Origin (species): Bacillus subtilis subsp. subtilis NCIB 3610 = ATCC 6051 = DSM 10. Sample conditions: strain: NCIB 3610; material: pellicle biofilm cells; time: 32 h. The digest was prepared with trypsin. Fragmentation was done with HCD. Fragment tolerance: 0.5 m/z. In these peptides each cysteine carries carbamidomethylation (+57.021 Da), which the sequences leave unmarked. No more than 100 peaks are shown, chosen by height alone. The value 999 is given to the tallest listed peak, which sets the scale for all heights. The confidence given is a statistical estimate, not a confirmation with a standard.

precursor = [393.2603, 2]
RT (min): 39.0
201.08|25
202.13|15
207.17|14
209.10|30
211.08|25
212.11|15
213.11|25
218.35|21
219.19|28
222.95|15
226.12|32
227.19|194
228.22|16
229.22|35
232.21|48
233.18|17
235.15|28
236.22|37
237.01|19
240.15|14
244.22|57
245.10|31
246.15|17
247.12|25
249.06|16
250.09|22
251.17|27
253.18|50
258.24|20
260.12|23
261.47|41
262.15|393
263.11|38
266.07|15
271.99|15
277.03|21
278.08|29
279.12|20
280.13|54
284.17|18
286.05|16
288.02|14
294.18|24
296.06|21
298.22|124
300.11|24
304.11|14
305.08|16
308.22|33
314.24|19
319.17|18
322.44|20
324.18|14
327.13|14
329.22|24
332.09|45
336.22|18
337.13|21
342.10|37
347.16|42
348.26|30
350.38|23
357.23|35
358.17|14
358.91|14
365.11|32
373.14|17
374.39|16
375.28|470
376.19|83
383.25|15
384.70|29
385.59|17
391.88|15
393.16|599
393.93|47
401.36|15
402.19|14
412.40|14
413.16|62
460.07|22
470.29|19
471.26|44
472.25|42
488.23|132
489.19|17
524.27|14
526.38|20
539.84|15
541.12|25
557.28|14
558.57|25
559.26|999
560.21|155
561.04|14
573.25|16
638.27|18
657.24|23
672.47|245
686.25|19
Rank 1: LIAILDK - 0.99
Modifications: none; Molecular formula: C37H68N8O10; Calculated monoisotopic mass: 784.5058 Da; Observed mass: 784.506 Da
Peaks accounted for: 262.15 (y2+) | 375.28 (y3+) | 488.23 (y4+) | 559.26 (y5+) | 672.47 (y6+) | 227.19 (b2+) | 298.22 (b3+) | 357.23 (y3-H2O+) | 471.26 (y4-NH3+) | 209.10 (b2-H2O+) | 376.19 (y3+ isotope) | 489.19 (y4+ isotope) | 560.21 (y5+ isotope)